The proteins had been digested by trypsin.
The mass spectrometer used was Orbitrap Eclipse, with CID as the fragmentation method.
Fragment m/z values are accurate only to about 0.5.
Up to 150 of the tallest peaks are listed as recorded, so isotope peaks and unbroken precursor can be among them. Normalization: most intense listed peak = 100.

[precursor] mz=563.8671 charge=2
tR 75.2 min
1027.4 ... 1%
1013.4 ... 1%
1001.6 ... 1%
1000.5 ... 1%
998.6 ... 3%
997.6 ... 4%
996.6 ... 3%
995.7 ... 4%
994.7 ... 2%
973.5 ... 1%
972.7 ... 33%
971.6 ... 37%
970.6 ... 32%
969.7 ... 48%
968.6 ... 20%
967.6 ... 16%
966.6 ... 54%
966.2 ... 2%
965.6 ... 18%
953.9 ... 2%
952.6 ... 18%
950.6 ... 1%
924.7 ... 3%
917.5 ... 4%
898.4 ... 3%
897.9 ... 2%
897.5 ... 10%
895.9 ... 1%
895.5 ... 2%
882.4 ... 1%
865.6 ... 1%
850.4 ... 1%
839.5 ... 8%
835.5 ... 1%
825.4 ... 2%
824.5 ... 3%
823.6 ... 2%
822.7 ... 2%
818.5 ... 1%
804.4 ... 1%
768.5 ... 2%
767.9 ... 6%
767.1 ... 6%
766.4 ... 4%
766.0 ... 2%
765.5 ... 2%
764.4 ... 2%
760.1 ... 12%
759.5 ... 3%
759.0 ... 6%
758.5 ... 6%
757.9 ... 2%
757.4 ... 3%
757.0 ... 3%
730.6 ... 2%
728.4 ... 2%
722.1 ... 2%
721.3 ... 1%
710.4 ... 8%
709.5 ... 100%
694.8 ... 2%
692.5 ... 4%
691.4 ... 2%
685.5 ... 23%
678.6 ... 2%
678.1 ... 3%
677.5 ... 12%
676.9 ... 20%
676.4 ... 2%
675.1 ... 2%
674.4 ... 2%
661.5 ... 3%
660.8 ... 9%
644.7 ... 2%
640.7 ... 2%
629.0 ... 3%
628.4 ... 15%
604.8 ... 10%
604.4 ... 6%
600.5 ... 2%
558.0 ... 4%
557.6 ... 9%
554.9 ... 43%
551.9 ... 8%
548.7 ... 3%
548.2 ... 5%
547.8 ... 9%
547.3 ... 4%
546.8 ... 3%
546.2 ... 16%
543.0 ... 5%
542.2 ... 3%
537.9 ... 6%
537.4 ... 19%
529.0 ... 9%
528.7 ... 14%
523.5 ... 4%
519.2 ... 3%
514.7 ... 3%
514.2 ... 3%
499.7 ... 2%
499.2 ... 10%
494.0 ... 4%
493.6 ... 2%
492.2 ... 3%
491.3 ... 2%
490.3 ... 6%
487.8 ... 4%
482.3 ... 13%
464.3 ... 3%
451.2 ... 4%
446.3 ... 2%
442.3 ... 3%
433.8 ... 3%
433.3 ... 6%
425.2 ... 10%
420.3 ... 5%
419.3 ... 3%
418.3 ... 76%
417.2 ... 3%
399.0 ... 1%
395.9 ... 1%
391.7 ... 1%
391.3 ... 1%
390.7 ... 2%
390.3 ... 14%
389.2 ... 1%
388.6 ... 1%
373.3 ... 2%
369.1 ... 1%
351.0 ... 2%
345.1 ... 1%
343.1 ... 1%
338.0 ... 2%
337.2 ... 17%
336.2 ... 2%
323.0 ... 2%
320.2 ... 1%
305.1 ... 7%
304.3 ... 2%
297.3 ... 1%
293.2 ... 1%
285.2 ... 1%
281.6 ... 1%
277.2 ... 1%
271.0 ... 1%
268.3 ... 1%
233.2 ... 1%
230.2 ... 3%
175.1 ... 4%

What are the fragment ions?
y1: 175.1
y4: 442.3
y5: 499.2
y7: 709.5
b1: 418.3
b3: 628.4
b4: 685.5
b6: 839.5
b7: 952.6
y4-NH3: 425.2
y5-NH3: 482.3
b5-H2O: 764.4
a1: 390.3
a7: 924.7
p-H2O 2+: 554.9
b1 13C: 419.3
y7 13C: 710.4

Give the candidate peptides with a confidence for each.
1. [+304.2071]-LPLGPGLR, 90%

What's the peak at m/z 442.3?
Ion: y4. m/z: 442.3. Corresponds to the last 4 residues (PGLR), charge 1+.

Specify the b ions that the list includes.
b1, b3, b4, b6 and b7.